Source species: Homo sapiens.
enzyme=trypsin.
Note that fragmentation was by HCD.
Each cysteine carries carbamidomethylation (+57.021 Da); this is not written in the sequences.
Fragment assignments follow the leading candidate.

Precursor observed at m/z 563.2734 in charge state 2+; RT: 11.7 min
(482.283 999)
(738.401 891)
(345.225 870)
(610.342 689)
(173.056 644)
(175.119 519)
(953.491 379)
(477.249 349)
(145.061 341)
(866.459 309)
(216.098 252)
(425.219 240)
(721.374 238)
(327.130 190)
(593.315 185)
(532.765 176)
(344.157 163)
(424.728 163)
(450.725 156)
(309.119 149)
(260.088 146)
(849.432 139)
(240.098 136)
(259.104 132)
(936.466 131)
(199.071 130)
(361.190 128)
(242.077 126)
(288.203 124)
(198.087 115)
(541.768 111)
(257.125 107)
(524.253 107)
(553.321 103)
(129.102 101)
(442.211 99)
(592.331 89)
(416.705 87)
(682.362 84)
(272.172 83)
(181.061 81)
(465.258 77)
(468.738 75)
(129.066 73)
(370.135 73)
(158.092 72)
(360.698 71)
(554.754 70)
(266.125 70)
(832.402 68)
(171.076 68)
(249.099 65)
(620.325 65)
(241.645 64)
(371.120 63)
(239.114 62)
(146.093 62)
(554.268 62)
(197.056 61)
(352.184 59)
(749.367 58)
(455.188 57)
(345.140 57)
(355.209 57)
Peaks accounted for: 175.12 [y1 +R] | 288.20 [y2 +L] | 345.23 [y3 +G] | 482.28 [y4 +H] | 241.65 [y4(2+)] | 610.34 [y5 +Q] | 738.40 [y6 +Q] | 866.46 [y7 +Q] | 953.49 [y8 +S] | 477.25 [y8(2+)] | 173.06 [b1 +[Carbamyl]-E] | 260.09 [b2 +S] | 158.09 [y1-NH3] | 465.26 [y4-NH3] | 593.32 [y5-NH3] | 721.37 [y6-NH3] | 361.19 [y6-NH3(2+)] | 849.43 [y7-NH3] | 425.22 [y7-NH3(2+)] | 936.47 [y8-NH3] | 468.74 [y8-NH3(2+)] | 242.08 [b2-H2O] | 370.14 [b3-H2O] | 371.12 [b3-NH3] | 145.06 [a1] | 554.27 [p-H2O(2+)] | 198.09 [internal SQ-H2O] | 216.10 [internal SQ] | 257.13 [internal QQ] | 266.13 [internal QH] | 344.16 [internal SQQ]
Leading candidate: [Carbamyl]-ESQQQHGLR
Chance of being right: 0.99
PTMs: carbamylation on the N-terminus | Elemental formula: C44H72N18O17 | Mass error: -0.0 ppm | Share of listed intensity explained: 73% | Bond coverage: 8 of 8 | Protein: Signal recognition particle subunit SRP68 (SRP68, Q9UHB9) | Location: 68-76 | Taxon: Homo sapiens | Neutral mass: 1124.532 Da